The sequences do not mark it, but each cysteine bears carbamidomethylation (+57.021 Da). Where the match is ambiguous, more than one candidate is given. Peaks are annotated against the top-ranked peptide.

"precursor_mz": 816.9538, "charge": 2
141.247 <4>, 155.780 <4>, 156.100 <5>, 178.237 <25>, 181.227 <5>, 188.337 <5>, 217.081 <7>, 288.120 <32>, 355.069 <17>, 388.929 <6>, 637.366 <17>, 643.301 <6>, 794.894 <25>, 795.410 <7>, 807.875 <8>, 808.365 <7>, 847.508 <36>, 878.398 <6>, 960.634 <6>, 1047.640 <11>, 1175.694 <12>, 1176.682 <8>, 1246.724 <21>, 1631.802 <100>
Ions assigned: {"637.366": "y5", "847.508": "y7 +PL", "1047.640": "y9 +SL", "1175.694": "y11 +GA", "1246.724": "y12 +A", "217.081": "b2 +SE", "288.120": "b3 +A"}
Proposed peptide: SEAVAGASLPLPFVFK (good, 90%)
Theoretical neutral mass: 1631.8923 Da | Precursor error: +0.5 ppm | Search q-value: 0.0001 | Measured neutral mass: 1631.893 Da | Residues the ladder does not order: S1-E2, G6-A7, S8-L9, P10-L11, P12-K16

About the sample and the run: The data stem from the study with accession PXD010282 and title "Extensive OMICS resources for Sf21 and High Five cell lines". Organisms in this study: Spodoptera frugiperda and Trichoplusia ni. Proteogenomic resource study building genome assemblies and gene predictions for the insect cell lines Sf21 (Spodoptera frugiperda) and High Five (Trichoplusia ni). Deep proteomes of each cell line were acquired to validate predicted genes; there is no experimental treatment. The sample: strain: High Five; material: cells; extract: tryptic peptides, high pH reversed-phase prefractionated; method: MaxQuant Andromeda peak list, HCD FTMS. The protease used was trypsin. Fragment peaks have been charge-reduced to 1+ wherever their charge could be determined.